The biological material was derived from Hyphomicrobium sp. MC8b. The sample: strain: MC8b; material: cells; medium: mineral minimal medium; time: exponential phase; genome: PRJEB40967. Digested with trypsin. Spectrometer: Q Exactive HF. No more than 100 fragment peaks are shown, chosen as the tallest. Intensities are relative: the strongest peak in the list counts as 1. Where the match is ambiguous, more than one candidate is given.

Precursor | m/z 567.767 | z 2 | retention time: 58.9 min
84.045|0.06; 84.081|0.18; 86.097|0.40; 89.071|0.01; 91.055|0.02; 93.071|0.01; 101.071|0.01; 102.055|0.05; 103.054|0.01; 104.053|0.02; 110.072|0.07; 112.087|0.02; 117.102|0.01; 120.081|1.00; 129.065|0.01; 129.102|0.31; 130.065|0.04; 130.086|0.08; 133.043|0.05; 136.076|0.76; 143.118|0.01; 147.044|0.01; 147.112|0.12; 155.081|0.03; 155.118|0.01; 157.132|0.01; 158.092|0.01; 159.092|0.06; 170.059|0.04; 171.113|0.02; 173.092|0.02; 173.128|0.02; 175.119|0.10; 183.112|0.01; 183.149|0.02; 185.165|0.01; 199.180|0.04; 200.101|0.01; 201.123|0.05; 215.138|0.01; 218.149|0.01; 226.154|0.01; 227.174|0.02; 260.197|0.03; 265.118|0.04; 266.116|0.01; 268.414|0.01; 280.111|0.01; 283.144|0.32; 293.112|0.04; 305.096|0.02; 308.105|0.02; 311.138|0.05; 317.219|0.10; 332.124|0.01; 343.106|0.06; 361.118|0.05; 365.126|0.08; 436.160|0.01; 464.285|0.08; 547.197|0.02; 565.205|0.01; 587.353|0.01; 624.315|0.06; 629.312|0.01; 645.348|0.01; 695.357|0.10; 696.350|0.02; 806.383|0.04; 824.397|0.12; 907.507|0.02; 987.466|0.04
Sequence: FYEAC[Carbamidomethyl]FGLK
Estimated probability: 0.99
Modifications: carbamidomethylation on C5
Formula: C54H75N11O14S
Calculated monoisotopic mass: 1133.5216 Da
Matched intensity: 82%
Bonds covered: 8 of 8
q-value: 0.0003
From protein: Aldoketomutase (SAMN04488557_3360, A0A1I7NT28)
Protein positions: 20-28
Neutral mass: 1133.519 Da
Residues whose order the peaks leave open: none
Peaks accounted for:
mz,ion
120.081,F immonium
136.076,Y immonium
86.097,L/I immonium
283.144,a2
129.102,y1-H2O
84.081,K-NH3 immonium
824.397,y7
147.112,y1
317.219,y3
695.357,y6
365.126,int(C[Carbamidomethyl]FG)
464.285,y4
130.086,y1-NH3
343.106,int(EAC[Carbamidomethyl]-H2O)
624.315,y5
84.045,E-H2O immonium
102.055,E immonium
133.043,C(cam) immonium
311.138,b2
361.118,int(EAC[Carbamidomethyl])
265.118,int(YE-CO)
806.383,y7-H2O
293.112,int(YE)
987.466,y8
260.197,y2
308.105,int(C[Carbamidomethyl]F)
171.113,int(GL)
280.111,int(C[Carbamidomethyl]F-CO)
143.118,int(GL-CO)